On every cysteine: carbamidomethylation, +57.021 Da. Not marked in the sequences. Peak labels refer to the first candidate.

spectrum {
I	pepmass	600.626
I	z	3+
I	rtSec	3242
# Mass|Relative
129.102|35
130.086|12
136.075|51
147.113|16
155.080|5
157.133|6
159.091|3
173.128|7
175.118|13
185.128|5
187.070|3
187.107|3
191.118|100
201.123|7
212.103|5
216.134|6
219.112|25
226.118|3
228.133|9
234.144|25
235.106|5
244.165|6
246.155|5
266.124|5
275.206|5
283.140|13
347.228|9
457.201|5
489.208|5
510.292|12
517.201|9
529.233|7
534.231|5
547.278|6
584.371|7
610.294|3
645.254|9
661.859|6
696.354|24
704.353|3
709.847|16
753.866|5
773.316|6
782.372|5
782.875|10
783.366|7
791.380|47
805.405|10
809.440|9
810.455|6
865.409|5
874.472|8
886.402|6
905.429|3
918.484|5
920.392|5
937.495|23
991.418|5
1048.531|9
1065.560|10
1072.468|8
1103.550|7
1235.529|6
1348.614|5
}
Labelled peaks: 147.113 (y1), 234.144 (y2), 347.228 (y3), 510.292 (y4), 696.354 (y6), 809.440 (y7), 937.495 (y9), 1065.560 (y10), 709.847 (y13(2+)), 791.380 (y14(2+)), 219.112 (b2), 920.392 (b8), 991.418 (b9), 129.102 (y1-H2O), 130.086 (y1-NH3), 216.134 (y2-H2O), 1048.531 (y10-NH3), 782.372 (y14-H2O(2+)), 191.118 (a2), 157.133 (int AL-CO), 173.128 (int LS-CO), 185.128 (int AL), 187.070 (int GE), 201.123 (int LS), 266.124 (int HQ), 517.201 (int YSEH), 136.075 (Y immonium)
Sequences that fit:
1) AFYSEHQGALGEYLSK 99%
Modified residues: none; Chemical formula: C82H118N20O26; Share of listed intensity explained: 68%; Bond coverage: 11 of 15; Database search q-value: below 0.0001; From protein: Ornithine aminotransferase (A0A7M7G4M8); Protein positions: 139-154; Measured neutral mass: 1798.856 Da; Residues the ladder does not order: A1-F2, S4-H6, G11-E12

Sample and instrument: Organism: Nasonia vitripennis. For digestion, trypsin was used. Measured on Q Exactive HF.